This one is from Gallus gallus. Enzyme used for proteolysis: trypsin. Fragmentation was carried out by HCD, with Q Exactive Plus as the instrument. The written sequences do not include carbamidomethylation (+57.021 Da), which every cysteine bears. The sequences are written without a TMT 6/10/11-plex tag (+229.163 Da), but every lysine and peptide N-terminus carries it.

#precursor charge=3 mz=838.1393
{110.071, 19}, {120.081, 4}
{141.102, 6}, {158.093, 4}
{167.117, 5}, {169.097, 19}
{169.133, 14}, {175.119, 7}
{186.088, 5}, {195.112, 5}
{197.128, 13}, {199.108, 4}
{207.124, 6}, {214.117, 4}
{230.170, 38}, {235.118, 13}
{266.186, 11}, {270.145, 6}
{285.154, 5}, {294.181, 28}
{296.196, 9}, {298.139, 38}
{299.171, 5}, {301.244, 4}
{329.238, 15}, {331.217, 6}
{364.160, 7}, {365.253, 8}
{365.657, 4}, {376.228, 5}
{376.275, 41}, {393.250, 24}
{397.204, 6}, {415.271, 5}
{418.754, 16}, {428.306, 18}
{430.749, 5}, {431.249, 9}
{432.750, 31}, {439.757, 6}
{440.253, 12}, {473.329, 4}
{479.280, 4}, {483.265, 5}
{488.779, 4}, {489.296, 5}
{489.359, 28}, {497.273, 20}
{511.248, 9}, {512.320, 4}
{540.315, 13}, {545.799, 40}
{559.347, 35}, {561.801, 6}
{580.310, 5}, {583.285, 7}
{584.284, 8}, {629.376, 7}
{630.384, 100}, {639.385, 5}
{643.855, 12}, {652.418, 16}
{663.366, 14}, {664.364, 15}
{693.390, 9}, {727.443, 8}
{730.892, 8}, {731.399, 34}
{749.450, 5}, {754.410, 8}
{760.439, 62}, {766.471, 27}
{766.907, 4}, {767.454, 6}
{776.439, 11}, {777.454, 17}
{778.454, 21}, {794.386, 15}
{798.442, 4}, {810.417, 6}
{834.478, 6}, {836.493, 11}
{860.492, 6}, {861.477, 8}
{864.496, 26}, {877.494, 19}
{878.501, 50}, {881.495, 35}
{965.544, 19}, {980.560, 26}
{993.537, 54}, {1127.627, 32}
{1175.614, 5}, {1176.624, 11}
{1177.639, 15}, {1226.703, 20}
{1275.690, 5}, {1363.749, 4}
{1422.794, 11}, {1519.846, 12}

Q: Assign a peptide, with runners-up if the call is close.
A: VVMAPHEPPVVFVDNYIK (high)

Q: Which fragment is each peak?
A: 630.384 (b4) | 760.439 (y11^2+) | 993.537 (b7) | 376.275 (y1) | 545.799 (b8^2+) | 230.170 (cleaved tag) | 881.495 (y5) | 559.347 (b3) | 1127.627 (y7) | 432.750 (b6^2+) | 489.359 (y2) | 294.181 (internal-PPV) | 766.471 (y4) | 980.560 (y6) | 864.496 (b6) | 393.250 (internal-PPVV) | 1226.703 (y8) | 497.273 (b7^2+) | 169.097 (internal-AP) | 110.071 (immonium H) | 965.544 (a7) | 428.306 (b2) | 652.418 (y3) | 329.238 (b1) | 169.133 (internal-PV-CO) | 235.118 (internal-PH) | 197.128 (internal-PV) | 540.315 (internal-PPVVF) | 643.855 (b10^2+) | 296.196 (internal-PVV) | 693.390 (b11^2+) | 727.443 (b5) | 364.160 (internal-PHE) | 141.102 (internal-AP-CO) | 207.124 (internal-PH-CO) | 639.385 (internal-PPVVFV) | 167.117 (internal-PP-CO) | 195.112 (internal-PP) | 120.081 (immonium F) | 301.244 (a1)

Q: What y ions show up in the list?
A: y1, y2, y3, y4, y5, y6, y7, y8 and y11.

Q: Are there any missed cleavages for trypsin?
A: No missed cleavages.

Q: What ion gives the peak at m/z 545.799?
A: For m/z 545.799, the assignment is b8^2+: the first 8 residues (VVMAPHEP), charge 2+.